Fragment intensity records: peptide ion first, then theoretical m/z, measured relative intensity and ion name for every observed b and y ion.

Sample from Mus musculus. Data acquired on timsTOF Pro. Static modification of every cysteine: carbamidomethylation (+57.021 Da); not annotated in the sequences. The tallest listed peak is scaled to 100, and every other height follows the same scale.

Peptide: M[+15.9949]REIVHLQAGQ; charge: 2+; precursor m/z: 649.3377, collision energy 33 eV
403.194 | 74.51 y4
516.278 | 50.93 y5
546.270 | 35.84 b4
645.339 | 100.00 b5
653.337 | 23.58 y6
752.405 | 52.83 y7
782.398 | 58.50 b6
895.482 | 23.58 b7
1023.540 | 29.25 b8

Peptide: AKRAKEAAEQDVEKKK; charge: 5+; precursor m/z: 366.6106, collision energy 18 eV
316.211 | 28.03 y5^2
373.724 | 64.40 y6^2
378.230 | 46.97 b7^2
403.303 | 41.67 y3
413.748 | 72.71 b8^2
437.753 | 65.14 y7^2
478.270 | 57.57 b9^2
502.275 | 100.00 y8^2
532.345 | 65.92 y4
537.793 | 43.95 y9^2
631.414 | 56.05 y5
684.415 | 46.97 b6

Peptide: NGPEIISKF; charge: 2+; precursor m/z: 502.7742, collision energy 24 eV
381.213 | 46.31 y3
398.167 | 42.65 b4
494.297 | 72.80 y4
511.251 | 47.07 b5
607.381 | 100.00 y5
624.335 | 47.80 b6
711.367 | 35.30 b7
736.424 | 27.20 y6
833.477 | 98.54 y7
839.462 | 53.66 b8
890.498 | 36.77 y8

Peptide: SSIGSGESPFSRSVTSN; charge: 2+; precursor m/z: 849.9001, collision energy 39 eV
321.140 | 33.11 y3
345.177 | 34.52 b4
420.209 | 17.26 y4
432.209 | 48.19 b5
507.241 | 21.58 y5
618.273 | 61.13 b7
663.342 | 58.98 y6
705.305 | 46.04 b8
750.374 | 41.72 y7
949.426 | 30.22 b10
994.495 | 100.00 y9
1036.458 | 24.46 b11
1081.527 | 43.90 y10

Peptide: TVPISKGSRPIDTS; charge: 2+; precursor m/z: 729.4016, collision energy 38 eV
298.176 | 39.79 b3
532.261 | 54.83 y5
683.409 | 59.13 b7
770.441 | 30.10 b8
775.394 | 45.17 y7
832.416 | 100.00 y8
960.511 | 48.39 y9
1047.543 | 10.75 y10